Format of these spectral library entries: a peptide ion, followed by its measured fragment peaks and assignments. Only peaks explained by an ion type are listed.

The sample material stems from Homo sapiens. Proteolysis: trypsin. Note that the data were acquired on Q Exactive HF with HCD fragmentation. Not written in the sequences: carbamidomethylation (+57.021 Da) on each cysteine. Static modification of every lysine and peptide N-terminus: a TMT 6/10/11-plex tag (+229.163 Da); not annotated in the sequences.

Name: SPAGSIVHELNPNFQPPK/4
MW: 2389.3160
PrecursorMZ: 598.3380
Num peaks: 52
110.072 705 immonium H
120.081 639 immonium F
184.108 44 NP-CO internal
209.140 16 VH-CO internal
212.103 249 NP internal
230.170 339 tag ion
237.135 55 VH internal
237.168 147 y2 2+
239.114 40 HE-CO internal
249.098 49 HE-H2O internal
267.109 158 HE internal
276.134 49 FQ internal
285.694 233 y3 2+
289.207 37 a1
317.202 169 b1
326.146 19 NPN internal
359.171 108 PNF internal
359.249 24 y1-NH3
362.182 60 HEL-H2O internal
366.177 58 VHE internal
376.276 901 y1
380.193 30 HEL internal
457.297 26 a3
473.328 999 y2
480.777 16 b8-H2O 2+
485.292 49 b3
489.782 448 b8 2+
494.236 92 HELN internal
542.314 69 b4
545.299 23 b9-H2O 2+
552.371 49 y3-H2O
554.304 714 b9 2+
570.381 608 y3
601.350 48 a5
601.840 18 b10-H2O 2+
610.845 228 b10 2+
629.346 351 b5
658.862 32 b11-H2O 2+
659.359 40 b11-NH3 2+
667.867 371 b11 2+
681.413 96 y4-NH3
714.435 136 a6
716.395 23 b12 2+
724.419 48 b6-H2O
742.429 492 b6
764.903 20 b13-NH3 2+
773.414 17 b13 2+
813.503 54 a7
841.498 782 b7
950.563 19 a8
978.557 60 b8
1107.599 39 b9
How sure: 0.99

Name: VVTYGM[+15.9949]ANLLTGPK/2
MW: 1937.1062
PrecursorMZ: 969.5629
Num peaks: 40
136.076 40 immonium Y
155.082 21 GP internal
230.170 999 tag ion
299.171 20 ANL internal
301.244 444 a1
329.239 677 b1
376.276 202 y1
400.312 111 a2
428.307 365 b2
473.329 400 y2
501.360 38 a3
511.344 88 b3-H2O
529.355 327 b3
530.350 451 y3
613.388 23 y4-H2O
631.398 348 y4
664.423 150 a4
674.408 67 b4-H2O
692.418 121 b4
726.473 30 y5-H2O
744.482 186 y5
749.439 239 b5
832.476 104 b6-CH4SO
857.566 49 y6
896.474 33 b6
903.514 94 b7-CH4SO
937.562 169 p-CH4SO 2+
971.606 34 y7
1017.556 169 b8-CH4SO
1042.646 62 y8
1081.557 14 b8
1125.682 35 y9-CH4SO
1130.640 105 b9-CH4SO
1182.703 80 y10-CH4SO
1243.725 79 b10-CH4SO
1246.704 15 y10
1344.769 27 b11-CH4SO
1345.770 56 y11-CH4SO
1446.814 37 y12-CH4SO
1545.885 43 y13-CH4SO
How sure: 0.99

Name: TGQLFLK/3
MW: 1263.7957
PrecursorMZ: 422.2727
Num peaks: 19
120.081 999 immonium F
230.170 360 tag ion
303.223 25 a1
331.218 72 b1
359.249 20 y1-NH3
360.244 20 a2
370.229 15 b2-H2O
376.276 651 y1
388.239 235 b2
488.303 346 a3
489.360 552 y2
498.287 11 b3-H2O
516.298 934 b3
601.387 173 a4
612.354 16 b4-NH3
629.382 239 b4
636.428 113 y3
748.455 26 a5
776.451 26 b5
How sure: 0.99

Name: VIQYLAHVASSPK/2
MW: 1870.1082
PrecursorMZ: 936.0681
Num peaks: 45
110.072 341 immonium H
136.076 58 immonium Y
171.113 19 VA internal
185.092 21 SP internal
185.128 25 LA internal
209.103 70 AH internal
209.140 63 HV-CO internal
230.170 999 tag ion
237.135 46 HV internal
242.150 52 IQ internal
301.244 320 a1
308.172 61 AHV internal
322.187 49 LAH internal
329.238 505 b1
376.276 197 y1
405.213 63 IQY internal
414.328 66 a2
442.323 317 b2
473.329 677 y2
476.251 23 QYLA internal
542.351 28 y3-H2O
542.386 93 a3
560.361 152 y3
570.382 529 b3
629.381 25 y4-H2O
642.371 62 y10-H2O 2+
647.392 174 y4
700.420 19 y5-H2O
705.450 144 a4
718.430 321 y5
733.445 438 b4
817.498 145 y6
818.535 41 a5
846.529 309 b5
889.568 24 a6
917.566 390 b6
954.559 100 y7
1025.593 47 y8
1026.635 24 a7
1054.625 121 b7
1138.676 24 y9
1153.691 53 b8
1224.727 27 b9
1225.735 28 b9 isotope
1301.743 19 y10
How sure: 0.90

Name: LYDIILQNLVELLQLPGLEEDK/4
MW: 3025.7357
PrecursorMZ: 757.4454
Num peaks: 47
136.076 66 immonium Y
155.082 243 PG internal
183.149 248 LP-CO internal
185.165 42 LV-CO internal
199.181 65 II-CO internal
200.139 60 NL-CO internal
201.123 97 DI-CO internal
211.144 276 LP internal
213.160 48 LV internal
214.155 34 LQ-CO internal
215.139 72 EL-CO internal
225.123 113 EL-H2O internal
227.175 70 II internal
228.134 82 NL internal
229.118 140 DI internal
230.170 419 tag ion
242.150 263 LQ internal
243.109 147 QN internal
243.134 82 EL internal
268.166 118 LPG internal
315.259 31 a1
327.203 41 NLV internal
342.203 101 DII internal
343.254 59 b1
355.234 63 ILQ internal
356.193 142 LQN internal
376.276 999 y1
397.209 62 PGLE internal
491.303 244 y2
506.318 44 b2
508.777 155 y7 2+
602.329 31 y3-H2O
620.345 282 y3
621.345 770 b3
641.279 37 PGLEED internal
706.434 33 a4
731.377 50 y4-H2O
734.429 728 b4
749.388 243 y4
819.518 47 a5
847.513 928 b5
862.471 51 y5
919.494 160 y6
960.597 334 b6
1016.547 418 y7
1088.657 107 b7
1202.698 74 b8
How sure: 0.99

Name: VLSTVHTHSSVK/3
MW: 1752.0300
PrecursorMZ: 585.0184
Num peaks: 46
110.072 999 immonium H
197.103 11 HS-CO internal
207.088 14 HS-H2O internal
211.119 42 HT-CO internal
221.104 61 HT-H2O internal
225.098 67 HS internal
230.170 271 tag ion
237.134 12 VH internal
239.114 159 HT internal
301.243 63 a1
312.130 12 HSS internal
326.146 15 THS internal
329.238 141 b1
338.182 11 TVH internal
376.276 240 y1
384.733 49 y5-H2O 2+
393.738 53 y5 2+
414.328 17 a2
433.769 41 b6 2+
435.257 15 y6-H2O 2+
442.323 116 b2
475.287 55 b7-H2O 2+
475.344 99 y2
484.293 23 b7 2+
503.786 38 y7-H2O 2+
511.345 36 b3-H2O
529.355 158 b3
562.377 219 y3
579.016 17 p-H2O 3+
602.409 62 a4
612.392 205 b4-H2O
630.403 410 b4
649.409 464 y4
701.476 110 a5
711.461 157 b5-H2O
729.471 336 b5
768.457 20 y5-H2O
786.468 120 y5
838.534 41 a6
866.530 50 b6
887.516 58 y6
939.584 14 a7
949.568 23 b7-H2O
967.578 11 b7
1006.563 12 y7-H2O
1024.575 17 y7
How sure: 0.99